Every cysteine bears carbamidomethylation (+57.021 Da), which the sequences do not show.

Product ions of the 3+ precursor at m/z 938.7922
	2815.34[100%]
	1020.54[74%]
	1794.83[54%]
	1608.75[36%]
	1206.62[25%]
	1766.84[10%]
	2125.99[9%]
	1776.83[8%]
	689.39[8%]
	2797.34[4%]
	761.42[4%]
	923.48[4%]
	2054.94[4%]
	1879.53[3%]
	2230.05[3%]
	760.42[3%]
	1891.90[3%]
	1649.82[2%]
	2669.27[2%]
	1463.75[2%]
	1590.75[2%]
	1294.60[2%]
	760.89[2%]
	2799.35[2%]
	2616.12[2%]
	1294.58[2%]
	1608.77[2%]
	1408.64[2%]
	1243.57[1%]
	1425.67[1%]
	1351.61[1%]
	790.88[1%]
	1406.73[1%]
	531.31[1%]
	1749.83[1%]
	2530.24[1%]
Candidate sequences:
1. GVEVTVGHEQEEGGK(+72.02)WPYAGTAEAIK: 0.40
2. something else: 0.60
Measured neutral mass: 2813.355 Da
Peaks accounted for: {"y5": 531.31, "y7": 689.39, "y8": 760.42, "y9": 923.48, "y10": 1020.54, "y11": 1206.62, "y12": 1406.73, "y13": 1463.75, "y14^2+": 760.89, "y15": 1649.82, "y20": 2230.05, "b12": 1294.58, "b13": 1351.61, "b14": 1408.64, "b15": 1608.75, "b16": 1794.83, "b17": 1891.90, "b18": 2054.94, "b19": 2125.99, "b15-H2O": 1590.75, "b16-H2O": 1776.83, "a16": 1766.84}

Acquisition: Source species: Mus musculus. Sample details: material: kidney. The enzyme used for digestion was trypsin. Data were collected on timsTOF Pro. Where isotope peaks gave a fragment's charge, it was converted to its singly charged m/z.